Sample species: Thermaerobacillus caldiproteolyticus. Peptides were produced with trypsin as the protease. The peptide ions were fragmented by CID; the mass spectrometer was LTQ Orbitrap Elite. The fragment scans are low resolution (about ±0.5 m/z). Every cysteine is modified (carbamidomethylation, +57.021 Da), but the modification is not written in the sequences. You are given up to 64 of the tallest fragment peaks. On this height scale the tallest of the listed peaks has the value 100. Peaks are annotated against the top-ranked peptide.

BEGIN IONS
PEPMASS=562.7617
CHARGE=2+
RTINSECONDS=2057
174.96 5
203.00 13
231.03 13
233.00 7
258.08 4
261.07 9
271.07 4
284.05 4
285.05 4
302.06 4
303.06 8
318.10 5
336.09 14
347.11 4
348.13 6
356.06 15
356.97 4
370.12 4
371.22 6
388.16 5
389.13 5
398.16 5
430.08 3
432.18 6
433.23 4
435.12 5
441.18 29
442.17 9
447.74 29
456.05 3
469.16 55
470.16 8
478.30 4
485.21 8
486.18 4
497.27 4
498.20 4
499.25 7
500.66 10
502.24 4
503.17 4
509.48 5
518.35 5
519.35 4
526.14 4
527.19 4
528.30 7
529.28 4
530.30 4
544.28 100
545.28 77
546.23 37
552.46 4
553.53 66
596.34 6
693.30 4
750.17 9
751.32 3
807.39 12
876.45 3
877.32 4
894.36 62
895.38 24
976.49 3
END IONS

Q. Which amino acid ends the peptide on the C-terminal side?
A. The residue is arginine (R).

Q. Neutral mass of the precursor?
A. Take the m/z, subtract 1.00728, multiply what remains by 2, and you get 1123.509 Da.

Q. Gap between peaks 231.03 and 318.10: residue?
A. Gap of 87.07 observed, consistent with residue mass 87.03 for serine (S).

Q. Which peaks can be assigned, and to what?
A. 174.96 (y1), 203.00 (a2), 231.03 (b2), 303.06 (y2), 318.10 (b3), 447.74 (y8²⁺), 497.27 (y9²⁺), 546.23 (y4), 553.53 (p-H2O²⁺), 750.17 (y6), 751.32 (y6 isotope), 807.39 (y7), 877.32 (y8-NH3), 894.36 (y8), 895.38 (y8 isotope), 976.49 (y9-NH3)

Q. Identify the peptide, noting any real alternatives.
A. MVSGGFNEQR - 99%

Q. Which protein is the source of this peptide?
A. nicotinate phosphoribosyltransferase (HNR31_000597, A0A7V9Z4G4), residues 300 to 309.